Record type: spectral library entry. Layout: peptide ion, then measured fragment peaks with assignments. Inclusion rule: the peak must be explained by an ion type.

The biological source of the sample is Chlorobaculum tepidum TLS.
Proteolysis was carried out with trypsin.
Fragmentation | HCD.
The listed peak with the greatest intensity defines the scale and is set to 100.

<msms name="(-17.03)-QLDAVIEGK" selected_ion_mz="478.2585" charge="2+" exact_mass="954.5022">
<productMz>186.124 187.072 197.128 204.134 225.124 315.167 333.177 340.151 383.196 411.188 446.261 545.330 734.378</productMz>
<intensity>15 14 79 100 52 58 48 75 14 50 79 43 17</intensity>
<ann>"y2-H2O" "DA internal" "a2" "y2" "b2" "y3-H2O" "y3" "b3" "a4" "b4" "y4" "y5" "b7-H2O"</ann>
</msms>
Match probability: 99%

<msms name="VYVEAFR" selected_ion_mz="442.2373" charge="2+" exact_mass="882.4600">
<productMz>191.118 201.087 201.123 219.114 229.118 235.144 263.139 300.156 305.161 311.172 322.187 376.198 393.225 504.257 522.267 604.310 621.336 784.398</productMz>
<intensity>2 3 6 3 9 84 24 7 12 2 5 6 30 6 43 4 100 46</intensity>
<ann>"AF-CO internal" "EA internal" "VE-CO internal" "AF internal" "VE internal" "a2" "b2" "VEA internal" "y2-NH3" "y5(2+)" "y2" "y3-NH3" "y3" "y4-H2O" "y4" "y5-NH3" "y5" "y6"</ann>
</msms>
Match probability: 99%

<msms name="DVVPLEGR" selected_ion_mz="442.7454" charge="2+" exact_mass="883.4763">
<productMz>183.149 187.108 197.129 211.144 215.103 215.113 232.141 286.164 314.171 335.699 340.187 344.157 361.184 457.241 474.268 553.311 554.294 571.320 670.389</productMz>
<intensity>9 63 8 5 51 2 18 24 1 1 4 2 11 1 14 2 5 100 17</intensity>
<ann>"PL-CO internal" "a2" "VP internal" "PL internal" "b2" "y2-NH3" "y2" "y5(2+)" "b3" "y6(2+)" "PLE internal" "y3-NH3" "y3" "y4-NH3" "y4" "y5-H2O" "y5-NH3" "y5" "y6"</ann>
</msms>
Match probability: 99%